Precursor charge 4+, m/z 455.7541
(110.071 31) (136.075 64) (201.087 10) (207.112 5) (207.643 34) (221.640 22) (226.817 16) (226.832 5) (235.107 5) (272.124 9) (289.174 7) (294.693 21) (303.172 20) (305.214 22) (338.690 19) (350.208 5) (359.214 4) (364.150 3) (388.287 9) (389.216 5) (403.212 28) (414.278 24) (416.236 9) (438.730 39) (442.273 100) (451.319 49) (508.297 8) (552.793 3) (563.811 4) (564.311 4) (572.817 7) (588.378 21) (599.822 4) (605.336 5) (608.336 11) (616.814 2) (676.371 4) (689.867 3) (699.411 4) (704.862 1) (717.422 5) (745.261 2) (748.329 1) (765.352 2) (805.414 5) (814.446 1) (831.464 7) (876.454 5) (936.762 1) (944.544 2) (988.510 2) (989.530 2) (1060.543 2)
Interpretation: [TMTpro]-HYAEALNEHK[TMTpro] (99%)
Theoretical neutral mass: 1818.9874 Da | Precursor mass error: -0.0 ppm | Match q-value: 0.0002 | Taxon: Bdellovibrio bacteriovorus | Neutral mass: 1818.987 Da | Stretches of unproven order: none
Assigned peaks: [(451.319, "y1"), (588.378, "y2"), (294.693, "y2²⁺"), (717.422, "y3"), (359.214, "y3²⁺"), (831.464, "y4"), (416.236, "y4²⁺"), (944.544, "y5"), (508.297, "y6²⁺"), (572.817, "y7²⁺"), (608.336, "y8²⁺"), (689.867, "y9²⁺"), (442.273, "b1"), (221.640, "b1²⁺"), (605.336, "b2"), (303.172, "b2²⁺"), (676.371, "b3"), (338.690, "b3²⁺"), (805.414, "b4"), (403.212, "b4²⁺"), (876.454, "b5"), (438.730, "b5²⁺"), (989.530, "b6"), (616.814, "b8²⁺"), (699.411, "y3-H2O"), (350.208, "y3-H2O²⁺"), (563.811, "y7-H2O²⁺"), (599.822, "y8-NH3²⁺"), (414.278, "a1"), (201.087, "internal AE"), (207.112, "internal YA-CO"), (235.107, "internal YA"), (272.124, "internal AEA"), (364.150, "internal YAE"), (110.071, "imm. H"), (136.075, "imm. Y"), (305.214, "tag ion"), (564.311, "y7-H2O²⁺ iso1")]

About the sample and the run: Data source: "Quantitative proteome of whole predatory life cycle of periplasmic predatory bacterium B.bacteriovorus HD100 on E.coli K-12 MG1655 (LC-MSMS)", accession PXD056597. Organism of origin: Bdellovibrio bacteriovorus HD100. Recorded for this sample: strain: HD100 and K-12 MG1655; material: cell pellet; genotype: wild type; medium: Ca/HEPES buffer. Digestion protease: trypsin. The spectra were recorded on Orbitrap Fusion Lumos.